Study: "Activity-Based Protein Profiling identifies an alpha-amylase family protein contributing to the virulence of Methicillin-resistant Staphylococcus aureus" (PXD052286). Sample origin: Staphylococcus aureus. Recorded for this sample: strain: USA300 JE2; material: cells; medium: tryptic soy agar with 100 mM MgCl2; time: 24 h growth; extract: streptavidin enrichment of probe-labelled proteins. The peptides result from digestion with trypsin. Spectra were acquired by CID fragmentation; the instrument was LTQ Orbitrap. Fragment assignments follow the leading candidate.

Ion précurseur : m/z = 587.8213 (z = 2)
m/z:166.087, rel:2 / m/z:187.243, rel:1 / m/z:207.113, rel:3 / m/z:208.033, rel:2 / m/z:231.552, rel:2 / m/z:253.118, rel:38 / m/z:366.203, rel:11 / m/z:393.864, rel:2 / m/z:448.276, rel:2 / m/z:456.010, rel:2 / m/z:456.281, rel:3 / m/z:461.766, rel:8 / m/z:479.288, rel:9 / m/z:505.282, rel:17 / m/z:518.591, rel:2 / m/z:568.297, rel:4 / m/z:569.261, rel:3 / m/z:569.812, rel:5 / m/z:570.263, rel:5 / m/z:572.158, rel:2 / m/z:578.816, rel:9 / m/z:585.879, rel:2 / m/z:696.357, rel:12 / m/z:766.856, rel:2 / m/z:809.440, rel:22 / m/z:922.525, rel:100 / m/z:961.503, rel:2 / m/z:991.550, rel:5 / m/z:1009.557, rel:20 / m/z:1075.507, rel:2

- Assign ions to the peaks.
  166.087 y1
253.118 y2
366.203 y3
479.288 y4
568.297 b5
578.816 precursor-H2O 2+
696.357 b6
809.440 b7
922.525 b8
991.550 b9-H2O
1009.557 b9

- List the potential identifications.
  1. VPEELQIISF - 99%

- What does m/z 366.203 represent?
  m/z 366.203 corresponds to y3, i.e. the last 3 residues (ISF), charge 1+.

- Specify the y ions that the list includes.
  y1, y2, y3 and y4.

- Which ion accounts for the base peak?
  The ion b8 accounts for m/z 922.525: the first 8 residues (VPEELQII), charge 1+.